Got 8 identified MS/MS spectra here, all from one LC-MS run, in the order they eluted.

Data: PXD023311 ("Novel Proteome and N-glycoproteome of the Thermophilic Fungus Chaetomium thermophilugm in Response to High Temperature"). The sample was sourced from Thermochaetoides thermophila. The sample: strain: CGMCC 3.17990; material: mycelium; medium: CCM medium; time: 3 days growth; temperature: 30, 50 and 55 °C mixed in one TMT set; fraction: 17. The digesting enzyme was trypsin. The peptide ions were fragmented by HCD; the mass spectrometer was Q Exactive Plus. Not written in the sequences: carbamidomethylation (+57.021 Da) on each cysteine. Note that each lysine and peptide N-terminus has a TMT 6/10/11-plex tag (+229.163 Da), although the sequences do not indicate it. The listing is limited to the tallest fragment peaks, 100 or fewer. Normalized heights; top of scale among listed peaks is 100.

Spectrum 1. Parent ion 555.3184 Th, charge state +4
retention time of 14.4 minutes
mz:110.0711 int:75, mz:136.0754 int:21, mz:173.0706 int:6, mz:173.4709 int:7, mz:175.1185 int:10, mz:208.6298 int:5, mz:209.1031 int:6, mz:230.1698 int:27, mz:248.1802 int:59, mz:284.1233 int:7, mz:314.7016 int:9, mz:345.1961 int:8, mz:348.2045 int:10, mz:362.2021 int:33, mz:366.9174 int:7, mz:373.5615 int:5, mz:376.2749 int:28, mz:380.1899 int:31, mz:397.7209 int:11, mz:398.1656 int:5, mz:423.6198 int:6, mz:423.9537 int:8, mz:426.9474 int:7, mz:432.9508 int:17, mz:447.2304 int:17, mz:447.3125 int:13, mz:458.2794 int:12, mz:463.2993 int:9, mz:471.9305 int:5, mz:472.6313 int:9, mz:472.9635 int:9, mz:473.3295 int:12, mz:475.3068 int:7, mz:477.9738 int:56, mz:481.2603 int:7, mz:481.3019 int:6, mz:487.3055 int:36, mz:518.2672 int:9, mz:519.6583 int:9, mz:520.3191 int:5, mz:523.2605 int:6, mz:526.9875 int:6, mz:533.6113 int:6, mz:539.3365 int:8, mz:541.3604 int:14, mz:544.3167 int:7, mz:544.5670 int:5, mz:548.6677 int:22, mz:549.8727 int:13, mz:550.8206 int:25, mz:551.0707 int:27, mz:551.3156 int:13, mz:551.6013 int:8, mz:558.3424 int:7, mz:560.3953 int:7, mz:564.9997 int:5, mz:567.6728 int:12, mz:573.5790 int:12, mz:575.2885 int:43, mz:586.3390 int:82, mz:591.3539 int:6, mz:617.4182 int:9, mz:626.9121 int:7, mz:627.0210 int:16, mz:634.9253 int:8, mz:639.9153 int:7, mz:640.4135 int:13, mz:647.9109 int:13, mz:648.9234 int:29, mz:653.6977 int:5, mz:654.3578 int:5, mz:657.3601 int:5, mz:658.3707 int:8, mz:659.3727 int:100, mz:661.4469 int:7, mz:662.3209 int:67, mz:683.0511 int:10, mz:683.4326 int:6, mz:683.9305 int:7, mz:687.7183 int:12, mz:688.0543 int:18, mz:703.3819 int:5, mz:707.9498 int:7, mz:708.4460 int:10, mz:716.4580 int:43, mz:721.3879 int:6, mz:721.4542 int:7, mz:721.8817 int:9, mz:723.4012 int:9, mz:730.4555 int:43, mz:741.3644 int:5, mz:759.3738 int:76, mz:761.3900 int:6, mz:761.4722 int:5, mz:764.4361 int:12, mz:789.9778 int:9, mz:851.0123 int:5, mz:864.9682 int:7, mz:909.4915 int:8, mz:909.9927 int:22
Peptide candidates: {"RLEIKPTYPSGASQGR": "90%"}
Peak identities:
- 136.0754: imm(Y)
- 175.1185: y1
- 230.1698: intact tag
- 314.7016: b3(2+)
- 366.9174: b5(3+)
- 380.1899: y8(2+)
- 432.9508: b7(3+)
- 447.2304: y4
- 487.3055: b8(3+)
- 518.2672: y5
- 519.6583: b9(3+)
- 541.3604: b5-NH3(2+)
- 548.6677: b10(3+)
- 549.8727: b5(2+)
- 550.8206: precursor-H2O(4+)
- 551.0707: precursor-NH3(4+)
- 567.6728: b11(3+)
- 575.2885: y6
- 591.3539: b12(3+)
- 639.9153: b7-H2O(2+)
- 640.4135: b7-NH3(2+)
- 648.9234: b7(2+)
- 662.3209: y7
- 721.4542: b8-H2O(2+)
- 730.4555: b8(2+)
- 741.3644: y8-H2O
- 759.3738: y8
- 851.0123: b11(2+)

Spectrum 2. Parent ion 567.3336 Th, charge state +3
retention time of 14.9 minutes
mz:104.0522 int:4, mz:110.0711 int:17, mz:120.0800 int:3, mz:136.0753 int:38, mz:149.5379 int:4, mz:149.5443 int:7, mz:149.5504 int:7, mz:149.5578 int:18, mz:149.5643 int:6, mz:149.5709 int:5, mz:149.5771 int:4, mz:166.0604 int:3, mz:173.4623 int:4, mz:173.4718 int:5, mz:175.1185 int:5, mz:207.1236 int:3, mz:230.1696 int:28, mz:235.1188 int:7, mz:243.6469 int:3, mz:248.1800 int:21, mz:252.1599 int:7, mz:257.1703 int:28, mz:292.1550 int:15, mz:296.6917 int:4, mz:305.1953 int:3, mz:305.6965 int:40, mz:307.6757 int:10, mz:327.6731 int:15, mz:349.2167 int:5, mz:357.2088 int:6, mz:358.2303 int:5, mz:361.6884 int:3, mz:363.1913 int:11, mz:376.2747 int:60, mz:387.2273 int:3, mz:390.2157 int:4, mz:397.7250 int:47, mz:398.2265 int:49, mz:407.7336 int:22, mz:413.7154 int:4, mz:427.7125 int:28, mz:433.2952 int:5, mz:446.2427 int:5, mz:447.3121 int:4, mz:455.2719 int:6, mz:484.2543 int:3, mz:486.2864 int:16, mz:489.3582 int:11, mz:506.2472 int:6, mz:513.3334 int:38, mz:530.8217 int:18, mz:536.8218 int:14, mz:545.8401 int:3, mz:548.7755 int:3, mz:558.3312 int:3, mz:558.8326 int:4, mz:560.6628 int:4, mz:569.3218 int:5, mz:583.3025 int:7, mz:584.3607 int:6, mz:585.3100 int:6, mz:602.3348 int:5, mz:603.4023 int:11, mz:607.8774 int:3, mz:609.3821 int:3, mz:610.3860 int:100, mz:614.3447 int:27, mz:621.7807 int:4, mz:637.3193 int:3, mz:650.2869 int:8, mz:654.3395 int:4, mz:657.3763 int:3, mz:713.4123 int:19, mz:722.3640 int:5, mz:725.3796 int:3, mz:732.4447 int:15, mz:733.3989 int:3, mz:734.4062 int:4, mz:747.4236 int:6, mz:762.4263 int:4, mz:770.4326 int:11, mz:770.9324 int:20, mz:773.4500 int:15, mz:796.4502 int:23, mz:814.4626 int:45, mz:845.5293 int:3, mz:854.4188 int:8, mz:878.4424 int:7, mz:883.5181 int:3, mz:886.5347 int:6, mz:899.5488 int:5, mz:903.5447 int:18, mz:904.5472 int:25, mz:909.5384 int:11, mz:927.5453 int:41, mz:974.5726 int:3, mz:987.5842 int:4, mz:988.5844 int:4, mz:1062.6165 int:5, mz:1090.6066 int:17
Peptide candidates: {"QQQVTLYPHK": "99%"}
Peak identities:
- 110.0711: imm(H)
- 136.0753: imm(Y)
- 207.1236: internal-PH-CO
- 230.1696: intact tag
- 235.1188: internal-PH
- 257.1703: y2(2+)
- 305.6965: y3(2+)
- 358.2303: b1
- 376.2747: y1
- 387.2273: y4(2+)
- 486.2864: b2
- 513.3334: y2
- 610.3860: y3
- 614.3447: b3
- 713.4123: b4
- 773.4500: y4
- 796.4502: b5-H2O
- 814.4626: b5
- 886.5347: y5
- 899.5488: a6
- 909.5384: b6-H2O
- 927.5453: b6
- 987.5842: y6
- 988.5844: y6+i
- 1062.6165: a7
- 1090.6066: b7

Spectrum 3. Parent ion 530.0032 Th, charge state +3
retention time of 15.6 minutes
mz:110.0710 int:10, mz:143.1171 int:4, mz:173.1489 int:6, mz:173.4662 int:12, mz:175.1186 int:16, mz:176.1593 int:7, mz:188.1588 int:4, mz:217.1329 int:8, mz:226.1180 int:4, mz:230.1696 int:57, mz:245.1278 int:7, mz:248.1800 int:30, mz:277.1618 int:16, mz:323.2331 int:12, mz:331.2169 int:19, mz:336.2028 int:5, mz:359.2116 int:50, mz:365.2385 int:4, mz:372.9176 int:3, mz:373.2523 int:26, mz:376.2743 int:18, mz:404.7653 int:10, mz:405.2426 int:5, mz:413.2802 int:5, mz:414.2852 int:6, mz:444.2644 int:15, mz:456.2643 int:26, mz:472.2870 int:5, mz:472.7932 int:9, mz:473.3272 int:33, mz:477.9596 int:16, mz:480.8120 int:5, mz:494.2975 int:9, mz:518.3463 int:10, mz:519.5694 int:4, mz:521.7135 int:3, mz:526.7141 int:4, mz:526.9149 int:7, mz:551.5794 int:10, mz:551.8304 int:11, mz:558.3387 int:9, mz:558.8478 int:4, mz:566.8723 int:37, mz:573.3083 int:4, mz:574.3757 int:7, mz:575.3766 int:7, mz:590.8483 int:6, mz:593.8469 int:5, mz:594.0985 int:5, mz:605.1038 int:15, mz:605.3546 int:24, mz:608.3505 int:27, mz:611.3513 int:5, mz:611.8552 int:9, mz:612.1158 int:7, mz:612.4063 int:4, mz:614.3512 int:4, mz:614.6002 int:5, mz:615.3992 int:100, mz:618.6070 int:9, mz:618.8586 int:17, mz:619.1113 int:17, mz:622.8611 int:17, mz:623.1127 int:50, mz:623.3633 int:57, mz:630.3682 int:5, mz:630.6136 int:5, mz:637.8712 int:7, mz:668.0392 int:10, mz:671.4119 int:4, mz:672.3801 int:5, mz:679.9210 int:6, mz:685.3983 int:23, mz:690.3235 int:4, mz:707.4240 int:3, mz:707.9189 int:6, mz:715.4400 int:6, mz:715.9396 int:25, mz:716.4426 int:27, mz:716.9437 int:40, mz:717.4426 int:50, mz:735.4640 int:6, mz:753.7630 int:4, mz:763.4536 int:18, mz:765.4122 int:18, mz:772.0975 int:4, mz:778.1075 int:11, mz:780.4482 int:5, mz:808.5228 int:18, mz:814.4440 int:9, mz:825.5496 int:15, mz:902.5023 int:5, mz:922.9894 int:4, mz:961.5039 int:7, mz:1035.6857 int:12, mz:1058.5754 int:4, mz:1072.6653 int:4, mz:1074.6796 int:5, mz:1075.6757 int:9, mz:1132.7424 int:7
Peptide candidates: {"EPPPIPVRPK": "99%"}
Peak identities:
- 230.1696: intact tag
- 331.2169: a1
- 359.2116: b1
- 376.2743: y1
- 404.7653: y5-NH3(2+)
- 413.2802: y5(2+)
- 456.2643: b2
- 473.3272: y2
- 518.3463: y7(2+)
- 558.3387: b8(2+)
- 566.8723: y8(2+)
- 612.4063: y3-NH3
- 615.3992: y9(2+)
- 763.4536: b5
- 808.5228: y5-NH3
- 825.5496: y5
- 1035.6857: y7
- 1132.7424: y8

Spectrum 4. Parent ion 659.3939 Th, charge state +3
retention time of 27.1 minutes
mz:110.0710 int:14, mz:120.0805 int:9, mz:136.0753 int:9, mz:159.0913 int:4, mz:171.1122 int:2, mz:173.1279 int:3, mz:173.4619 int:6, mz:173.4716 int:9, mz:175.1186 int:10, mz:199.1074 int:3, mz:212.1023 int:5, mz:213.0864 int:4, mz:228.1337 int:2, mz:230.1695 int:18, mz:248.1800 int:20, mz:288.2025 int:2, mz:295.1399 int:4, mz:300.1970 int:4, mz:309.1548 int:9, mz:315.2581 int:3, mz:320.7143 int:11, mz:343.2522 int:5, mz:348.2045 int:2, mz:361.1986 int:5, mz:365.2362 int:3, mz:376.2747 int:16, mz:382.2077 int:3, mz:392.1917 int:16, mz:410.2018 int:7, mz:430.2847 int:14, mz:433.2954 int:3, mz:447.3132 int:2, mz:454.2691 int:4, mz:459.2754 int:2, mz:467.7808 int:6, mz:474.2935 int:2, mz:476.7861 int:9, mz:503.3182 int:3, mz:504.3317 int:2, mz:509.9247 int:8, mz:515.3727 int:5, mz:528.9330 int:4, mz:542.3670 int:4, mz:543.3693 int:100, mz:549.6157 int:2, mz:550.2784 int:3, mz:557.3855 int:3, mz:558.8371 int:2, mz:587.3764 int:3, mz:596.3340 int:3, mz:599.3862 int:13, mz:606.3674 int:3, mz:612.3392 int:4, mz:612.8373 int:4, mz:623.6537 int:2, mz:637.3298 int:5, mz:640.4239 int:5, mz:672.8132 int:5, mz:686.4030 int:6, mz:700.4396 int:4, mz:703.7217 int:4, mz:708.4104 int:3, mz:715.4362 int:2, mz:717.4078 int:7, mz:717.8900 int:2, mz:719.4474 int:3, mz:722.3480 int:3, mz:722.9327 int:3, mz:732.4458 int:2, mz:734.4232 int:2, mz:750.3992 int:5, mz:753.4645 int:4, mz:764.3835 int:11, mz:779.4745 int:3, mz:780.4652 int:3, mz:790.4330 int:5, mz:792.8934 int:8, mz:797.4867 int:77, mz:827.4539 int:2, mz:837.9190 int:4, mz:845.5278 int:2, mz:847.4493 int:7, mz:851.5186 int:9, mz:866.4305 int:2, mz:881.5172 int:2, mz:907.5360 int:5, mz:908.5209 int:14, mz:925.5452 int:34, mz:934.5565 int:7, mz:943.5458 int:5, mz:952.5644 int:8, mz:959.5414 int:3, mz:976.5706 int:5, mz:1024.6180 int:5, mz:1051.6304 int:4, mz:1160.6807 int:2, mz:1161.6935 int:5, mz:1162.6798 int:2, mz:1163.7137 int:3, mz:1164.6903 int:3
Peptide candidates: {"SLLPPNTVQPTPTLLR": "99%"}
Peak identities:
- 171.1122: internal-PT-CO
- 175.1186: y1
- 199.1074: internal-PT
- 212.1023: internal-PN
- 228.1337: internal-VQ
- 230.1695: intact tag
- 288.2025: y2
- 300.1970: y5(2+)
- 309.1548: internal-PPN
- 410.2018: internal-PPNT
- 430.2847: b2
- 454.2691: y8-H2O(2+)
- 515.3727: a3
- 543.3693: b3
- 599.3862: y5
- 637.3298: internal-PPNTVQ
- 640.4239: b4
- 700.4396: y6
- 717.4078: y13(2+)
- 779.4745: y7-H2O
- 780.4652: y7-NH3
- 797.4867: y7
- 851.5186: b6
- 907.5360: y8-H2O
- 908.5209: y8-NH3
- 925.5452: y8
- 934.5565: b7-H2O
- 952.5644: b7
- 1024.6180: y9
- 1051.6304: b8

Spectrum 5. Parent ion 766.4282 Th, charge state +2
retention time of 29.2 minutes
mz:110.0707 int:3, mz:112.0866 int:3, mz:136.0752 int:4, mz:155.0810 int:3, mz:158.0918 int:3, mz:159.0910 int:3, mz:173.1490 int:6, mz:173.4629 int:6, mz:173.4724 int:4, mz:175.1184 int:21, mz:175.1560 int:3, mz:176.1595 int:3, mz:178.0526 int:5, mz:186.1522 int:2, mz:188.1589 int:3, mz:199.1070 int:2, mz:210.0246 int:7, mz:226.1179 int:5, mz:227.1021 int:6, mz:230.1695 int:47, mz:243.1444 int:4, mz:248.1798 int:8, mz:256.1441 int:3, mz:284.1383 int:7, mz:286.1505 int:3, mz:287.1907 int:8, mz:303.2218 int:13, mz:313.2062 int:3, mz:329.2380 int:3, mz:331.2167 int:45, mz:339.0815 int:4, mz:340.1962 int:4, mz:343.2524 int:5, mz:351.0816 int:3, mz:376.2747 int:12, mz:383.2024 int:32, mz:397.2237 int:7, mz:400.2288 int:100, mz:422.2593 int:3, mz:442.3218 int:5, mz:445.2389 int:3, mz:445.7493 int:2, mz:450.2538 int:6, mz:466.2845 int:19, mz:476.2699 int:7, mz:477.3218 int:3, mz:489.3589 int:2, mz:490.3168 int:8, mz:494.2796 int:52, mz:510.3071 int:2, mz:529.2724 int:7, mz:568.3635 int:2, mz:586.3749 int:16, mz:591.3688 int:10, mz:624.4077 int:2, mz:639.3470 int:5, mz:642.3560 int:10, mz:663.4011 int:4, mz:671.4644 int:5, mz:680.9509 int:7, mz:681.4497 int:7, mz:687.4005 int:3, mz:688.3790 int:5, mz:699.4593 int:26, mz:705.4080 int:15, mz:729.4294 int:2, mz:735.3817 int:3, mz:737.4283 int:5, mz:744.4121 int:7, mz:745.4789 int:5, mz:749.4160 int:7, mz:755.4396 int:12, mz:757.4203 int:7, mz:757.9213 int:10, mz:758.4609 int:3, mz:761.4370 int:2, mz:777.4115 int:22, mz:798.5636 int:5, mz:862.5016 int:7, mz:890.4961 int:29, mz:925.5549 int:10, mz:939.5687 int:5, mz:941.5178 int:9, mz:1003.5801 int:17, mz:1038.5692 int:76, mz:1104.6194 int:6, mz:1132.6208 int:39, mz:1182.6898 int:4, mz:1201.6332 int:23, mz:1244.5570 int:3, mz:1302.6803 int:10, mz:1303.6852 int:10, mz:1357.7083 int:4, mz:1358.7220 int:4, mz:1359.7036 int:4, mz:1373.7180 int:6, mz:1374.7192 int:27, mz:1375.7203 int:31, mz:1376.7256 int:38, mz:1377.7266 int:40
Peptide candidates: {"TYPWLLEPGAR": "99%"}
Peak identities:
- 112.0866: imm(R-NH3)
- 136.0752: imm(Y)
- 155.0810: internal-PG
- 158.0918: y1-NH3
- 159.0910: imm(W)
- 175.1184: y1
- 199.1070: internal-EP-CO
- 226.1179: internal-PGA
- 227.1021: internal-EP
- 230.1695: intact tag
- 256.1441: internal-PW-CO
- 284.1383: internal-PW
- 286.1505: y3-NH3
- 303.2218: a1
- 331.2167: b1
- 383.2024: y4-NH3
- 397.2237: internal-PWL
- 400.2288: y4
- 466.2845: a2
- 476.2699: b2-H2O
- 494.2796: b2
- 510.3071: internal-PWLL
- 529.2724: y5
- 639.3470: internal-PWLLE
- 642.3560: y6
- 737.4283: y7-H2O
- 749.4160: a4
- 755.4396: y7
- 757.4203: precursor-H2O(2+)
- 757.9213: precursor-H2O(2+)+i
- 777.4115: b4
- 862.5016: a5
- 890.4961: b5
- 941.5178: y8
- 1003.5801: b6
- 1038.5692: y9
- 1104.6194: a7
- 1132.6208: b7
- 1201.6332: y10

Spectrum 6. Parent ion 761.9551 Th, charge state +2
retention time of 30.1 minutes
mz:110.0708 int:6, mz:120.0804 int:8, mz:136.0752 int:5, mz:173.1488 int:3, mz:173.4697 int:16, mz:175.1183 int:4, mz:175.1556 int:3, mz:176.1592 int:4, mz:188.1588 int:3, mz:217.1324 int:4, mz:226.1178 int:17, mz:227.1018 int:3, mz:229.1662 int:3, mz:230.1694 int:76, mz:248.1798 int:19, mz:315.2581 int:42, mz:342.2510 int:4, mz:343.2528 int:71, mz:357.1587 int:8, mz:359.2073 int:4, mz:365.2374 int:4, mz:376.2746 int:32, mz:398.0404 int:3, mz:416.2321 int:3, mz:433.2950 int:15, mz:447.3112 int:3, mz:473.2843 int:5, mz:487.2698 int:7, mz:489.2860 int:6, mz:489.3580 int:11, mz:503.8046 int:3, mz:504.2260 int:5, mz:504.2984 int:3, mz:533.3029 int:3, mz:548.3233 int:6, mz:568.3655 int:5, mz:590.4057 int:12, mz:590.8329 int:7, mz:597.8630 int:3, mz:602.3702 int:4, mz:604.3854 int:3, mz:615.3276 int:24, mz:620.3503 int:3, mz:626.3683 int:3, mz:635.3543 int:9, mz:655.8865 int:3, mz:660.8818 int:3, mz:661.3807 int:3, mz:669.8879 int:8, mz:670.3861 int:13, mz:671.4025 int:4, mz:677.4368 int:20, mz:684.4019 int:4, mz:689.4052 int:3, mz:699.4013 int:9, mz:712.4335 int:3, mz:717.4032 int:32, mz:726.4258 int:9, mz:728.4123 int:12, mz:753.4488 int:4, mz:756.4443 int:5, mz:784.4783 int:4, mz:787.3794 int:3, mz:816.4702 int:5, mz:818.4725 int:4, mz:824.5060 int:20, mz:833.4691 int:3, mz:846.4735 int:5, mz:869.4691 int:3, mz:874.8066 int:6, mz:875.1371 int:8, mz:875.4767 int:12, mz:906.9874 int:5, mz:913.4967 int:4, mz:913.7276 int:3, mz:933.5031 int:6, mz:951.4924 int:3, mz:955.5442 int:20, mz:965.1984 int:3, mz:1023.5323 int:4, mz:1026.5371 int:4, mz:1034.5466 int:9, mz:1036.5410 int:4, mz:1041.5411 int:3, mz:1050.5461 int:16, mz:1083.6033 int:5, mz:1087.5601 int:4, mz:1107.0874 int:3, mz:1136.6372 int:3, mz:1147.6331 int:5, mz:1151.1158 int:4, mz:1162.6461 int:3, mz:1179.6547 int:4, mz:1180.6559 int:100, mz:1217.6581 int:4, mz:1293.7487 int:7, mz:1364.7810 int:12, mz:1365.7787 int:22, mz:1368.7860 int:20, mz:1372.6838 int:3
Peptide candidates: {"LPQMFSTIK": "99%"}
Peak identities:
- 120.0804: imm(F)
- 226.1178: internal-PQ
- 230.1694: intact tag
- 315.2581: a1
- 343.2528: b1
- 357.1587: internal-PQM
- 376.2746: y1
- 489.3580: y2
- 504.2260: internal-PQMF
- 533.3029: y7-H2O(2+)
- 568.3655: b3
- 590.4057: y3
- 590.8329: y8(2+)
- 677.4368: y4
- 699.4013: b4
- 818.4725: a5
- 824.5060: y5
- 846.4735: b5
- 933.5031: b6
- 955.5442: y6
- 1034.5466: b7
- 1083.6033: y7
- 1147.6331: b8
- 1162.6461: y8-H2O
- 1180.6559: y8

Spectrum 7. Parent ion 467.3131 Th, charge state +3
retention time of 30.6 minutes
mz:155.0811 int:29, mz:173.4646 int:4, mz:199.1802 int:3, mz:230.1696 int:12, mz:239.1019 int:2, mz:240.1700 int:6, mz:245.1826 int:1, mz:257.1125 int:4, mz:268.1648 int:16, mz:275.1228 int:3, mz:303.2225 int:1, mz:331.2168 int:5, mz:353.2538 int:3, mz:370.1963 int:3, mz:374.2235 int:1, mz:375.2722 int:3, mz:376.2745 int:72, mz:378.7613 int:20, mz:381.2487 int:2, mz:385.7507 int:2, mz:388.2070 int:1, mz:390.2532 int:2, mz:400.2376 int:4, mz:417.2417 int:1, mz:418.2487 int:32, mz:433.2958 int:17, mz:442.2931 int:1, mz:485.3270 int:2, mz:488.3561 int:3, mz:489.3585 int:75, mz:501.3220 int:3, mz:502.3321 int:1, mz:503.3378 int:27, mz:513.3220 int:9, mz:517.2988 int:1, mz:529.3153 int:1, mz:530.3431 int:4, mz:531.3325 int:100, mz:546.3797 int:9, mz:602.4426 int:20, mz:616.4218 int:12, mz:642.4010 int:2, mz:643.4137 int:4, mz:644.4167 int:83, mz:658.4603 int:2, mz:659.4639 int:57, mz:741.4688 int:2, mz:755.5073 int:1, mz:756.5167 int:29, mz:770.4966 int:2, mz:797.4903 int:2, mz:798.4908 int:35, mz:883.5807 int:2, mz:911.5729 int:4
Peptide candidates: {"TSLLPGLLK": "99%"}
Peak identities:
- 155.0811: internal-PG
- 230.1696: intact tag
- 245.1826: y2(2+)
- 268.1648: internal-LPG
- 303.2225: a1
- 331.2168: b1
- 376.2745: y1
- 378.7613: y5(2+)
- 381.2487: internal-LLPG
- 390.2532: a2
- 400.2376: b2-H2O
- 418.2487: b2
- 489.3585: y2
- 503.3378: a3
- 513.3220: b3-H2O
- 531.3325: b3
- 602.4426: y3
- 616.4218: a4
- 644.4167: b4
- 659.4639: y4
- 741.4688: b5
- 756.5167: y5
- 770.4966: a6
- 798.4908: b6
- 883.5807: a7
- 911.5729: b7

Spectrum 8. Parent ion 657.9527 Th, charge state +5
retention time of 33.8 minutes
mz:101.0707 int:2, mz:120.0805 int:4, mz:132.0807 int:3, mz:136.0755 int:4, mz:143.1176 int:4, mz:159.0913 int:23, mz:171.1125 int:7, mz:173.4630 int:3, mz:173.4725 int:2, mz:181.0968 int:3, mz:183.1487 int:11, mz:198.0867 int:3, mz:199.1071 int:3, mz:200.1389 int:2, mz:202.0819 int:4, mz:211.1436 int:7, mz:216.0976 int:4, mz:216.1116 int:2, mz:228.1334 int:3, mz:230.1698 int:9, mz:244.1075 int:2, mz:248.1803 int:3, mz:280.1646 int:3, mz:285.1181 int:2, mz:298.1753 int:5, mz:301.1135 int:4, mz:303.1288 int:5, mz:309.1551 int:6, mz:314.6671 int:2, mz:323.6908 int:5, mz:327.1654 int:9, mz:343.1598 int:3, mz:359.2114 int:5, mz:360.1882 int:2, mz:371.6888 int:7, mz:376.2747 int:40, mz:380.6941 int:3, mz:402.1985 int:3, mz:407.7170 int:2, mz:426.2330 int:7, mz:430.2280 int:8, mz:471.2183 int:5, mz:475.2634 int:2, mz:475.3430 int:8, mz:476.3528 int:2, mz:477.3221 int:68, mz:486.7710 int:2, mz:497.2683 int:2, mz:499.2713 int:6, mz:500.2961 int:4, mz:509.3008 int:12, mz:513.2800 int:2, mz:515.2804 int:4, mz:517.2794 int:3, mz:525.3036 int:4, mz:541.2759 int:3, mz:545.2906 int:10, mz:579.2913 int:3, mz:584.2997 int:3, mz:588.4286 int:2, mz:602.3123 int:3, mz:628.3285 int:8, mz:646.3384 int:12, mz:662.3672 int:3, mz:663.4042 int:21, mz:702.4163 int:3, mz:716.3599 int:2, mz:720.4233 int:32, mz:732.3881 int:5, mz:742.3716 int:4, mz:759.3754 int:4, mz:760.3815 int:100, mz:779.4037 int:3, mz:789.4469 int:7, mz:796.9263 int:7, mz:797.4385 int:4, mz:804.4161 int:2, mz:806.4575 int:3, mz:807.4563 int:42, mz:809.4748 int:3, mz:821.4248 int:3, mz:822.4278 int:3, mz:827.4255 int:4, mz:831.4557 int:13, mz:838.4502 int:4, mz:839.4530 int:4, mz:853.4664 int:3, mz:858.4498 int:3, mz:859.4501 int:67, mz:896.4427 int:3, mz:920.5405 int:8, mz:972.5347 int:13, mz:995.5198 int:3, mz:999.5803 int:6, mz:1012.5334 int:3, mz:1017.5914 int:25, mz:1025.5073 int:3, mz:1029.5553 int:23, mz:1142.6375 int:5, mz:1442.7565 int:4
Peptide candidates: {"EWTNVLGLGDQPTQVVSNTPLSGWTK": "99%"}
Peak identities:
- 101.0707: imm(Q)
- 143.1176: internal-LG-CO
- 159.0913: imm(W)
- 171.1125: internal-LG
- 181.0968: internal-PT-H2O
- 183.1487: internal-PL-CO
- 198.0867: internal-TN-H2O
- 199.1071: internal-PT
- 200.1389: internal-QV-CO
- 202.0819: internal-SN
- 211.1436: internal-PL
- 216.0976: internal-TN
- 216.1116: internal-GW-CO
- 228.1334: internal-QV
- 230.1698: intact tag
- 244.1075: internal-GW
- 280.1646: internal-PLS-H2O
- 285.1181: internal-SNT-H2O
- 298.1753: internal-PLS
- 301.1135: internal-GDQ
- 303.1288: internal-SNT
- 309.1551: internal-QPT-H2O
- 323.6908: y3-NH3(2+)
- 327.1654: internal-QPT
- 343.1598: internal-GLGD
- 359.2114: b1
- 376.2747: y1
- 402.1985: internal-VSNT
- 426.2330: internal-PTQV
- 477.3221: y2
- 500.2961: y7-H2O(2+)
- 509.3008: y7(2+)
- 525.3036: internal-PTQVV
- 541.2759: internal-PLSGW
- 545.2906: b2
- 628.3285: b3-H2O
- 646.3384: b3
- 663.4042: y3
- 702.4163: y4-H2O
- 720.4233: y4
- 732.3881: a4
- 742.3716: b4-H2O
- 760.3815: b4
- 789.4469: y5-H2O
- 807.4563: y5
- 831.4557: a5
- 859.4501: b5
- 920.5405: y6
- 972.5347: b6
- 999.5803: y7-H2O
- 1012.5334: b7-NH3
- 1017.5914: y7
- 1029.5553: b7
- 1142.6375: b8
- 1442.7565: b11